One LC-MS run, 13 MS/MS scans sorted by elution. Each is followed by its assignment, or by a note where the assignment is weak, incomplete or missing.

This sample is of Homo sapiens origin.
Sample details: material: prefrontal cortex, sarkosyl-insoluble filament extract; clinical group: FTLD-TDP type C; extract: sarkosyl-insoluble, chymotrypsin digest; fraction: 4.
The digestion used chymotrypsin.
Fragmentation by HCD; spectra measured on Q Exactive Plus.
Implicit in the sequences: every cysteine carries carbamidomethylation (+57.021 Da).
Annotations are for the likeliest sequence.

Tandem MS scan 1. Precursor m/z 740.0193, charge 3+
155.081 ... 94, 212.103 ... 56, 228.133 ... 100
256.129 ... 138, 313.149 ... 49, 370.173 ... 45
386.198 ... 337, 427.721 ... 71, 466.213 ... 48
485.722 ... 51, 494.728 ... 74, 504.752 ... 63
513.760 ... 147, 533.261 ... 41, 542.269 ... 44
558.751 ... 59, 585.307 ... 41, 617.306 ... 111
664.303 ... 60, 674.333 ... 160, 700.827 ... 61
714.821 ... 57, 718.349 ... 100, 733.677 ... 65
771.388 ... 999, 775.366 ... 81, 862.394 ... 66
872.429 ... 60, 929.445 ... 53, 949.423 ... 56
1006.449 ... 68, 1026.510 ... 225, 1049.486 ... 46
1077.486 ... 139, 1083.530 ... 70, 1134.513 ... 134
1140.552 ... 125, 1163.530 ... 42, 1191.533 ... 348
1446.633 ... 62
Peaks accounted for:
* 155.08 = GP internal
* 212.10 = GGP internal
* 256.13 = PGT internal
* 313.15 = GPGT internal
* 386.20 = y7²⁺
* 427.72 = y8-H2O²⁺
* 466.21 = b11-H2O²⁺
* 494.73 = b12-H2O²⁺
* 504.75 = y10-H2O²⁺
* 513.76 = y10²⁺
* 533.26 = y11-H2O²⁺
* 542.27 = y11²⁺
* 558.75 = b14-H2O²⁺
* 617.31 = b7
* 664.30 = b17-H2O²⁺
* 674.33 = y6
* 714.82 = b18-H2O²⁺
* 718.35 = b8
* 733.68 = precursor-H2O³⁺
* 771.39 = y7
* 775.37 = b9
* 862.39 = b10
* 872.43 = y8
* 929.45 = y9
* 949.42 = b11
* 1006.45 = b12
* 1026.51 = y10
* 1077.49 = b13
* 1083.53 = y11
* 1134.51 = b14
* 1140.55 = y12
* 1163.53 = a15
* 1191.53 = b15
* 1446.63 = b18
Best candidate: RGSGTGTTGSSGAGGPGTPGGAQRW via the M+1 peak (confident, 99%)

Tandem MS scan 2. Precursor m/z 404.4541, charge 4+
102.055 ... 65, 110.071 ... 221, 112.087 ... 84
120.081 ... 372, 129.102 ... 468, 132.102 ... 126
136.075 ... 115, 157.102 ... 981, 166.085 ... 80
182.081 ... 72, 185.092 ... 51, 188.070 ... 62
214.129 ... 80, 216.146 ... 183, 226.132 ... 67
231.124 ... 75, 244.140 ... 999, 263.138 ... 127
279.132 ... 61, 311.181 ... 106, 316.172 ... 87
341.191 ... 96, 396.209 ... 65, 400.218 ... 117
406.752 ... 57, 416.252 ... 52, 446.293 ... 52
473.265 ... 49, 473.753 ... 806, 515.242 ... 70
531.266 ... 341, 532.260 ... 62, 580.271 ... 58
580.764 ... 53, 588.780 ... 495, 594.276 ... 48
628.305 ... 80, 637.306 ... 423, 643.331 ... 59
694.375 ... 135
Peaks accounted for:
* 110.07 = imm(H)
* 112.09 = imm(R-NH3)
* 120.08 = imm(F)
* 166.09 = y1
* 185.09 = SP internal
* 216.15 = a2
* 226.13 = b2-H2O
* 244.14 = b2
* 263.14 = y2
* 316.17 = y7³⁺
* 341.19 = b3
* 400.22 = y6²⁺
* 473.75 = y7²⁺
* 531.27 = y8²⁺
* 580.27 = y9-NH3²⁺
* 588.78 = y9²⁺
* 628.31 = y10-H2O²⁺
* 637.31 = y10²⁺
* 643.33 = y5
Best candidate: RSPPDDFRSHRPF via the M+1 peak (confident, 99%)

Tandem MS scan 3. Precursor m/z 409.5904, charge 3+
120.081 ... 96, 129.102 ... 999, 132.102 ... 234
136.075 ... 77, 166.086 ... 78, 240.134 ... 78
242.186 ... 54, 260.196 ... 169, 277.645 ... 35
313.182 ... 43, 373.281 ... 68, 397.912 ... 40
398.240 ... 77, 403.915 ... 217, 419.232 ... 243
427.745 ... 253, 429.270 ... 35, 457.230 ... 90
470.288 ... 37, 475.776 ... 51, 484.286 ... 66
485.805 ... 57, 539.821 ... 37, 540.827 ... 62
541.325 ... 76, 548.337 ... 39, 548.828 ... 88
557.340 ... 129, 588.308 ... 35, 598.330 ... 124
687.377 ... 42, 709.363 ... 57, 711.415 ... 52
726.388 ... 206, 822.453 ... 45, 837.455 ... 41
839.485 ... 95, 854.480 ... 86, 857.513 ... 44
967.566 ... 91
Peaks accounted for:
* 120.08 = b2-H2O²⁺
* 132.10 = y1
* 240.13 = b2-NH3
* 242.19 = y2-H2O
* 260.20 = y2
* 373.28 = y3
* 403.92 = precursor-NH3³⁺
* 419.23 = b7-NH3²⁺
* 427.75 = b7²⁺
* 475.78 = b8-NH3²⁺
* 484.29 = b8²⁺
* 485.81 = y8²⁺
* 539.82 = b9-NH3²⁺
* 540.83 = y9-H2O²⁺
* 541.33 = y9-NH3²⁺
* 548.34 = b9²⁺
* 837.46 = b7-NH3
* 854.48 = b7
* 857.51 = y7
* 967.57 = b8
Best candidate: KQIVRNDIKL (confident, 99%)

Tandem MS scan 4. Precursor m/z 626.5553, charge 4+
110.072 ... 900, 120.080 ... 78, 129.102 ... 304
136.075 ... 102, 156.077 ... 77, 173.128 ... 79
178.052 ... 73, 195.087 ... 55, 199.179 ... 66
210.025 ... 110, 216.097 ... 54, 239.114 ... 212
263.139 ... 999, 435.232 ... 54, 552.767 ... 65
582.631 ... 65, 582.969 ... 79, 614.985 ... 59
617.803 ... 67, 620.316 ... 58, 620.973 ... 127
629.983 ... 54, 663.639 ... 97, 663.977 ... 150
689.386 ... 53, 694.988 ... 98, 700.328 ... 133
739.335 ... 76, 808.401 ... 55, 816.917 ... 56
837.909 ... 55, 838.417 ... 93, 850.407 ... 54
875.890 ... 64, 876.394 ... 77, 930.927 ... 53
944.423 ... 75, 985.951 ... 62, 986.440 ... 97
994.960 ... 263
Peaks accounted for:
* 110.07 = imm(H)
* 120.08 = imm(F)
* 216.10 = TN internal
* 239.11 = b2
* 263.14 = y2
* 620.32 = y11²⁺
* 663.64 = b19³⁺
* 663.98 = b19³⁺ M+1
* 739.34 = b7
* 876.39 = b8
* 985.95 = b19-H2O²⁺
* 986.44 = b19-NH3²⁺
* 994.96 = b19²⁺
Best candidate: THDASNIHTSTPRNPGSTNHIPF via the M+2 peak (fairly confident, 90%)

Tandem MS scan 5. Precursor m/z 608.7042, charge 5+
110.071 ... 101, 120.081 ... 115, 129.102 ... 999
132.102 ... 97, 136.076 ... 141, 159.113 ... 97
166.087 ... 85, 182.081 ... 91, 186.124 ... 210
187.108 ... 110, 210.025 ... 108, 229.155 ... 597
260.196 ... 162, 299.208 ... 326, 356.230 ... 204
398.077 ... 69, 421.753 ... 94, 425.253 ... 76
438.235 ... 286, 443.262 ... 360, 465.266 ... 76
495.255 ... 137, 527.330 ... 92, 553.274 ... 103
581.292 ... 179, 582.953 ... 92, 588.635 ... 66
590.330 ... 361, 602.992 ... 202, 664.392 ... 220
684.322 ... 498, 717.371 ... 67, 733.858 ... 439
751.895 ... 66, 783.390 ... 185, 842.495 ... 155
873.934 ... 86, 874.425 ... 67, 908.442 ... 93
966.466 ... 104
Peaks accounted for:
* 110.07 = imm(H)
* 132.10 = y1
* 136.08 = imm(Y)
* 229.16 = y2
* 582.95 = b15³⁺
* 751.90 = b13²⁺
* 873.93 = b15²⁺
* 908.44 = b24³⁺
* 966.47 = b17²⁺
Best candidate: SKHQNVQLPREGQEDQGLTKDYGNSPL via the M+1 peak (tentative, 60%); alternatively none of these (tentative, 40%)

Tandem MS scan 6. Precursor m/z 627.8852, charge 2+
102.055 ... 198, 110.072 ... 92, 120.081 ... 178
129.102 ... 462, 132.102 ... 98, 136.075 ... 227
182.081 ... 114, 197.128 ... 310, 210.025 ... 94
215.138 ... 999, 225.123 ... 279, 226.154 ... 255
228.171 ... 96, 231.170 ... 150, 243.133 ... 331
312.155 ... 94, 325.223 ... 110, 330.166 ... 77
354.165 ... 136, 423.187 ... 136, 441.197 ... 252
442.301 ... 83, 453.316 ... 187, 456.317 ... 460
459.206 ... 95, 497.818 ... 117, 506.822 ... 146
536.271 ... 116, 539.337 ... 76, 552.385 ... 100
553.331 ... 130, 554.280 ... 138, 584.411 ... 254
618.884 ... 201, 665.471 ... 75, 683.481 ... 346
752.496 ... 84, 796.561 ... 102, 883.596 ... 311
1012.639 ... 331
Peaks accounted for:
* 102.06 = a1
* 132.10 = y1
* 215.14 = a2
* 225.12 = b2-H2O
* 226.15 = KP internal
* 228.17 = VK internal
* 231.17 = y2
* 243.13 = b2
* 312.16 = IES-H2O internal
* 325.22 = VKP internal
* 330.17 = IES internal
* 354.17 = b3-H2O
* 441.20 = b4-H2O
* 442.30 = y8²⁺
* 453.32 = VKPK internal
* 456.32 = y4
* 459.21 = b4
* 497.82 = y9-H2O²⁺
* 506.82 = y9²⁺
* 553.33 = b10-H2O²⁺
* 554.28 = b5-H2O
* 584.41 = y5
* 618.88 = precursor-H2O²⁺
* 683.48 = y6
* 796.56 = y7
* 883.60 = y8
* 1012.64 = y9
Best candidate: EIESIVKPKVL (confident, 99%)

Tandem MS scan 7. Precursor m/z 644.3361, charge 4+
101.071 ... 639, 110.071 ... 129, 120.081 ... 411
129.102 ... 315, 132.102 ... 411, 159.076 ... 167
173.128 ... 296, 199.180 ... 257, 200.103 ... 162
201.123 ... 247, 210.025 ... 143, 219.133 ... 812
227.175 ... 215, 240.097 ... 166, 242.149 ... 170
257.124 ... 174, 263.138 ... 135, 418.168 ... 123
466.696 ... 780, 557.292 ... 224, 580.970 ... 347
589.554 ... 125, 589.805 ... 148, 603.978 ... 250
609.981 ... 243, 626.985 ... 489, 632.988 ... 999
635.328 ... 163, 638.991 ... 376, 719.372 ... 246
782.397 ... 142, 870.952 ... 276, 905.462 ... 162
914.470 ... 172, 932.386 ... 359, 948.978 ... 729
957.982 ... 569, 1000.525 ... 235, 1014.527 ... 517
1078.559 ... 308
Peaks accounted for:
* 101.07 = imm(Q)
* 132.10 = y1
* 159.08 = TG internal
* 200.10 = QA internal
* 201.12 = y2-H2O
* 219.13 = y2
* 242.15 = LQ internal
* 257.12 = QQ internal
* 557.29 = b15³⁺
* 580.97 = b16³⁺
* 609.98 = b17³⁺
* 638.99 = b18³⁺
* 719.37 = b20³⁺
* 870.95 = b16²⁺
* 905.46 = b17-H2O²⁺
* 914.47 = b17²⁺
* 948.98 = b18-H2O²⁺
* 957.98 = b18²⁺
* 1014.53 = b19²⁺
* 1078.56 = b20²⁺
Best candidate: LARKDSETGENIRQAASSLQQASL via the M+1 peak (fairly confident, 85%); alternatively none of these (doubtful, 15%)

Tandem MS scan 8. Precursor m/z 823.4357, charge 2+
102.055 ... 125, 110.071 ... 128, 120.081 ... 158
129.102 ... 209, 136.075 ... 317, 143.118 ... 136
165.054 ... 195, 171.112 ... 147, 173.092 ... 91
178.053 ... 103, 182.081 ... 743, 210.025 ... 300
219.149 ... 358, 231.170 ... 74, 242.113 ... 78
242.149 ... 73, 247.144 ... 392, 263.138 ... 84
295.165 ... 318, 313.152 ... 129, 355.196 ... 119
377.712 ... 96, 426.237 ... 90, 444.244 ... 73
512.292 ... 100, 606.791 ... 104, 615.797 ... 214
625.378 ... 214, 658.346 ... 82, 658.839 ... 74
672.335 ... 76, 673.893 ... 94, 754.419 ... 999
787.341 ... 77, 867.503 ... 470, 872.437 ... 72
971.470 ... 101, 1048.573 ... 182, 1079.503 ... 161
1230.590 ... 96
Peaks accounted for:
* 173.09 = b2
* 231.17 = y2
* 242.11 = b3-H2O
* 355.20 = b4-H2O
* 426.24 = b5-H2O
* 444.24 = b5
* 606.79 = b12-H2O²⁺
* 615.80 = b12²⁺
* 672.34 = b13²⁺
* 1230.59 = b12
Best candidate: TASLAPRM(ox)SNQGIAVL via the M+1 peak (leaning, 80%); alternatively none of these (doubtful, 20%)

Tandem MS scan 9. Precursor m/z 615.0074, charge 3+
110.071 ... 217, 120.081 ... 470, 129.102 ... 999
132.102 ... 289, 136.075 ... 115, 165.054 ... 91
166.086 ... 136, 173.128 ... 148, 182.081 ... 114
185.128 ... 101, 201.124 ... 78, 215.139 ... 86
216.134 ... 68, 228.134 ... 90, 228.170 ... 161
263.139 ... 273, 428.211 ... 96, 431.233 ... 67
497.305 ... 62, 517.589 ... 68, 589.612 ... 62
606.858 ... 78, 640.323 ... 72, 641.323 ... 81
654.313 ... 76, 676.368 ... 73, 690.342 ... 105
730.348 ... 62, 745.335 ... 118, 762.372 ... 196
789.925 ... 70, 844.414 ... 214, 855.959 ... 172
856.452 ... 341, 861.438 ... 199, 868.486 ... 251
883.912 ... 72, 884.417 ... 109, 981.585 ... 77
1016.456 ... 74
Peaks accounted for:
* 132.10 = y1
* 228.13 = y2-H2O
* 228.17 = b2
* 762.37 = y7
* 789.93 = b15-H2O²⁺
* 844.41 = y8-NH3
* 855.96 = b16²⁺
* 861.44 = y8
* 868.49 = b8
Best candidate: VKINLQGDIVDRGSTNL via the M+1 peak (fairly confident, 90%)

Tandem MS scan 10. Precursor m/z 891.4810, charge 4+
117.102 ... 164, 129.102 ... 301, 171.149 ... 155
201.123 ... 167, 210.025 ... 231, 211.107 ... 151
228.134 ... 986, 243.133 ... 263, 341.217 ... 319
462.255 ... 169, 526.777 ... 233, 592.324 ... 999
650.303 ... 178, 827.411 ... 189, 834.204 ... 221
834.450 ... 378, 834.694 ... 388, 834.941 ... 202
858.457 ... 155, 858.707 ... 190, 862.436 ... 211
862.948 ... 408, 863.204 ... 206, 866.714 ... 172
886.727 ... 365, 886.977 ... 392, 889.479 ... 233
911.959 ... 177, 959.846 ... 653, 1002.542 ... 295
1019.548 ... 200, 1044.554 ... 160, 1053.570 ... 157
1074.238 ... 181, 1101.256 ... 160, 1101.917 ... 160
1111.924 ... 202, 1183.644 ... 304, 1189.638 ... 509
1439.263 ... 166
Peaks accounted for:
* 201.12 = LS internal
* 211.11 = b2-NH3
* 228.13 = b2
* 243.13 = y2-H2O
* 341.22 = b3
* 592.32 = y10²⁺
* 834.20 = y30⁴⁺
* 834.45 = y30⁴⁺ M+1
* 834.69 = y30⁴⁺ M+2
* 834.94 = y30⁴⁺ M+3
* 886.73 = precursor-NH3⁴⁺
* 886.98 = precursor-NH3⁴⁺ M+1
* 959.85 = y26³⁺
* 1002.54 = y27³⁺
* 1074.24 = y29³⁺
* 1111.92 = y30³⁺
* 1183.64 = y10
* 1189.64 = b22²⁺
* 1439.26 = y26²⁺
Best candidate: VQLSQKPDGINLQERVVTVSGEPEQNRKAVEL via the M+2 peak (tentative, 60%); alternatively none of these (tentative, 40%)

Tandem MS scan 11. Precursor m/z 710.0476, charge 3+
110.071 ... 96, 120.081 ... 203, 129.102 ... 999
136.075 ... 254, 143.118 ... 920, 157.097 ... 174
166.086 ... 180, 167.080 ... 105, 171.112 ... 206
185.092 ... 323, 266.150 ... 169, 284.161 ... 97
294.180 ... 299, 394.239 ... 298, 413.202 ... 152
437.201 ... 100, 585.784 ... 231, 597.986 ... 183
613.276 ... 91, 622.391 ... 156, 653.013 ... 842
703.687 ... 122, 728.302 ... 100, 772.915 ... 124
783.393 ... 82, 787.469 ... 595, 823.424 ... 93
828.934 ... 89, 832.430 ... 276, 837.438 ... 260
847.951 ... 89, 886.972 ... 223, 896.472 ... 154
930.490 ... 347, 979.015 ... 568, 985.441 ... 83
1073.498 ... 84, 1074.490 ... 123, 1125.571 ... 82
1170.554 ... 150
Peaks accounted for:
* 120.08 = imm(F)
* 143.12 = a2
* 157.10 = PS-CO internal
* 166.09 = y1
* 167.08 = PS-H2O internal
* 171.11 = b2
* 185.09 = PS internal
* 266.15 = PSV-H2O internal
* 284.16 = PSV internal
* 294.18 = y2
* 394.24 = y7²⁺
* 413.20 = PSVE internal
* 622.39 = PPISVK internal
* 653.01 = y18³⁺
* 772.92 = y14²⁺
* 783.39 = b8
* 787.47 = y7
* 828.93 = y15-NH3²⁺
* 837.44 = y15²⁺
* 886.97 = y16²⁺
* 930.49 = y17²⁺
* 979.02 = y18²⁺
Best candidate: GLPSVEAEDKEGKPPISVKF via the M+1 peak (fairly confident, 90%)

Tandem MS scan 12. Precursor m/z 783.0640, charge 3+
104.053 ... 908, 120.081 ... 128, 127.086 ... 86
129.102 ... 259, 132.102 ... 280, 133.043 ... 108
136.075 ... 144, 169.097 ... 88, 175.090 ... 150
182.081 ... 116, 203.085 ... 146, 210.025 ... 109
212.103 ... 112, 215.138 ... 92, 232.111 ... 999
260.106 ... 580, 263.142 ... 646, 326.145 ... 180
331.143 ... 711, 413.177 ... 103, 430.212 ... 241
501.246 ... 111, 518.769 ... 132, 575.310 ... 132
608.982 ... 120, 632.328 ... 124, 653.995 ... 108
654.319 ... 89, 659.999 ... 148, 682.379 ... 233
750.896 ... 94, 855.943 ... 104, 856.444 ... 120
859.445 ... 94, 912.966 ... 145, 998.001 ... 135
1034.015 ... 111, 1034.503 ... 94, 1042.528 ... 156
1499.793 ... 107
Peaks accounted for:
* 104.05 = imm(M)
* 132.10 = y1
* 133.04 = a1
* 175.09 = AM-CO internal
* 203.09 = AM internal
* 212.10 = NP internal
* 232.11 = a2
* 260.11 = b2
* 263.14 = y2
* 326.15 = NPN internal
* 331.14 = b3
* 413.18 = PNNS internal
* 430.21 = b4
* 501.25 = b5
* 855.94 = b16²⁺
* 856.44 = b16²⁺ M+1
* 912.97 = b17²⁺
* 998.00 = b19-H2O²⁺
* 1034.02 = b20-NH3²⁺
* 1042.53 = b20²⁺
* 1499.79 = b14
Best candidate: CVAVADAKKSLELNPNNSTAML via the M+1 peak (fairly confident, 90%)

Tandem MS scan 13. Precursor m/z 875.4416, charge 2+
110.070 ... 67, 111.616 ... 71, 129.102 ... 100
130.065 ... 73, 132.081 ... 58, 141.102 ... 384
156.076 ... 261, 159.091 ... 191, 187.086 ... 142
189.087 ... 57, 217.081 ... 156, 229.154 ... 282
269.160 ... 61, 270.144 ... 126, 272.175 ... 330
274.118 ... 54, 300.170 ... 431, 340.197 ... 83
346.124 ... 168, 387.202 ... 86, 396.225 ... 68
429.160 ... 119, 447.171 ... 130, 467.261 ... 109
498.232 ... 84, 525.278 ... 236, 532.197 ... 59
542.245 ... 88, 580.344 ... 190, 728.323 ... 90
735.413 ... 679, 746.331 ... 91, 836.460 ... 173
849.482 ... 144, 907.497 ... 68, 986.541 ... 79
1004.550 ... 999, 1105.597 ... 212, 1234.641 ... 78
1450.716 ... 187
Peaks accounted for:
* 110.07 = imm(H)
* 156.08 = y1
* 159.09 = imm(W)
* 189.09 = SE-CO internal
* 217.08 = SE internal
* 269.16 = y2
* 270.14 = TPA internal
* 272.18 = a2
* 274.12 = WS internal
* 300.17 = b2
* 340.20 = y3
* 346.12 = SEE internal
* 387.20 = b3
* 396.23 = PIGQ internal
* 447.17 = SEET internal
* 467.26 = PIGQA internal
* 498.23 = b4-H2O
* 525.28 = y5
* 580.34 = PIGQAI internal
* 728.32 = b6-H2O
* 735.41 = y7
* 746.33 = b6
* 836.46 = y8
* 907.50 = y9
* 986.54 = y10-H2O
* 1004.55 = y10
* 1105.60 = y11
* 1234.64 = y12
* 1450.72 = y14
Best candidate: LWSEETPATPIGQAIH (confident, 99%)